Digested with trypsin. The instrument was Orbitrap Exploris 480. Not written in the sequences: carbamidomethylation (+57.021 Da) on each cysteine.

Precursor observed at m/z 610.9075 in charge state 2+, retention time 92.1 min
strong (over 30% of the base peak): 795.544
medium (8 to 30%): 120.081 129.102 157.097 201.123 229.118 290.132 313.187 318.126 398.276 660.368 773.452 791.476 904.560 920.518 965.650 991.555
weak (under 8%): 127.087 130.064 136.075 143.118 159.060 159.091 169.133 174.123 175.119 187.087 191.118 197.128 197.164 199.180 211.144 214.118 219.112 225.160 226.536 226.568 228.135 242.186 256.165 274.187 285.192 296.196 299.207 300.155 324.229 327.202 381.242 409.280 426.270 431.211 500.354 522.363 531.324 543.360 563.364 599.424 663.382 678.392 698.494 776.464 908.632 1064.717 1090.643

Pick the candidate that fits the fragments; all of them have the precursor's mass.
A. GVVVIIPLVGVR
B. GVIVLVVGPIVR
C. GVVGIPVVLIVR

The answer is C. Matched fragment ions of the b and y series: 7 for A, 4 for B and 14 for C.

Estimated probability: 99%
Assigned peaks: 129.102 a2 | 157.097 b2 | 169.133 internal PV-28 | 175.119 y1 | 197.128 internal PV | 211.144 internal IP | 256.165 b3 | 274.187 y2 | 285.192 a4 | 296.196 internal PVV | 313.187 b4 | 398.276 y7(2+) | 409.280 internal IPVV | 426.270 b5 | 500.354 y4 | 522.363 internal PVVLI | 599.424 y5 | 698.494 y6 | 795.544 y7 | 908.632 y8 | 965.650 y9 | 1064.717 y10